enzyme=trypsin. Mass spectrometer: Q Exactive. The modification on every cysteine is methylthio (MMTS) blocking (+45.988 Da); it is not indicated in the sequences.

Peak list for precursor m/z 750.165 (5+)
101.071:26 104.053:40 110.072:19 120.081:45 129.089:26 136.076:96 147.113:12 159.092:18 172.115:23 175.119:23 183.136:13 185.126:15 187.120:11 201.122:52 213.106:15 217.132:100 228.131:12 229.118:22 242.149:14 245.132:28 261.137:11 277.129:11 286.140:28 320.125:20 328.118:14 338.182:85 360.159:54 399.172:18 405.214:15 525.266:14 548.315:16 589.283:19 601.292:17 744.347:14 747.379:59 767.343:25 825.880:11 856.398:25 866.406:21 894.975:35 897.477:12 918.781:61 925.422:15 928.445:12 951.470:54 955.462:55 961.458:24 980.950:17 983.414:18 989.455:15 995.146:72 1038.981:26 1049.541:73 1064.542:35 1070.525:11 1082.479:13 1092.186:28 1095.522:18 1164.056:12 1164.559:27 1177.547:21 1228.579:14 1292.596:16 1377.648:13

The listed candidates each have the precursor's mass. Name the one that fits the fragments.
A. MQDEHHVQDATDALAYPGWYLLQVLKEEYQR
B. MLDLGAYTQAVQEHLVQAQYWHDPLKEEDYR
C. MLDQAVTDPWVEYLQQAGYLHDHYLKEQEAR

The answer is B, MLDLGAYTQAVQEHLVQAQYWHDPLKEEDYR. The number of matched b and y ions is 1 for A, 22 for B and 3 for C.

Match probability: 99%
Peak assignments: 101.071: immonium Q; 104.053: immonium M; 110.072: immonium H; 136.076: immonium Y; 159.092: immonium W; 175.119: y1; 201.122: int. LD-CO; 229.118: int. LD; 242.149: int. LGA; 245.132: b2; 286.140: int. DLG; 338.182: y2; 360.159: b3; 405.214: int. LGAY; 525.266: y8(2+); 601.292: b6; 744.347: y11(2+); 825.880: y12(2+); 918.781: y22(3+); 925.422: y14(2+); 961.458: y23(3+); 980.950: y15-NH3(2+); 989.455: y15(2+); 995.146: y24(3+); 1038.981: y16(2+); 1049.541: y8; 1092.186: y27(3+); 1095.522: y17(2+); 1164.056: y18(2+); 1164.559: y9; 1228.579: y19(2+); 1292.596: y20(2+); 1377.648: y22(2+)